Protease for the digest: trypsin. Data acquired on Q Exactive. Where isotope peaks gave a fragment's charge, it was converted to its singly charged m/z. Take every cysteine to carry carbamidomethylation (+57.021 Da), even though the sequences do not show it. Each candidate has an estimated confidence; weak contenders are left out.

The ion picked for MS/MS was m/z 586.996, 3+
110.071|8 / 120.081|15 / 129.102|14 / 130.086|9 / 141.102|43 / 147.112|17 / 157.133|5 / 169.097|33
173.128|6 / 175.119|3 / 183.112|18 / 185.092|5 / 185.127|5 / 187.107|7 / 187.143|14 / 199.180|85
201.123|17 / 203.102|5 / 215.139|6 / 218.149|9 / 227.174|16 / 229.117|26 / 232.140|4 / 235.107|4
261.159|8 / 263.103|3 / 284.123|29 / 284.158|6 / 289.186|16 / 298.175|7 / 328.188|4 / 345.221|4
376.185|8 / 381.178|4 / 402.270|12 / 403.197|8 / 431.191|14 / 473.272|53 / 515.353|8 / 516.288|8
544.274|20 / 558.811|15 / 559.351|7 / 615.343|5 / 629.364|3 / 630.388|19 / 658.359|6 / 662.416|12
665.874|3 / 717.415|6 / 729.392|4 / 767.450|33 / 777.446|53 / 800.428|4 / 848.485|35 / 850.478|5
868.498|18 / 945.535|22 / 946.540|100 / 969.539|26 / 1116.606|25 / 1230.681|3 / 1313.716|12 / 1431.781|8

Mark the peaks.
y(1) +R 175.119 | y(2) +G 232.140 | y(3) +L 345.221 | y(5) +TL 559.351 | y(6) +A 630.388 | y(7) +H 767.450 | y(8) +T 868.498 | y(9) +T 969.539 | y(10) +F 1116.606 | y(10)++ 558.811 | y(11)++ +I 615.343 | y(12)++ +T 665.874 | y(13) +T 1431.781 | b(2) +LD 229.117 | b(3) +V 328.188 | y(8)-H2O 850.478 | y(12)-NH3 1313.716 | a(2) 201.123 | imm(H) 110.071 | imm(F) 120.081

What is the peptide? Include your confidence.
{"LDVTTIFTTHATLLGR": "99%"}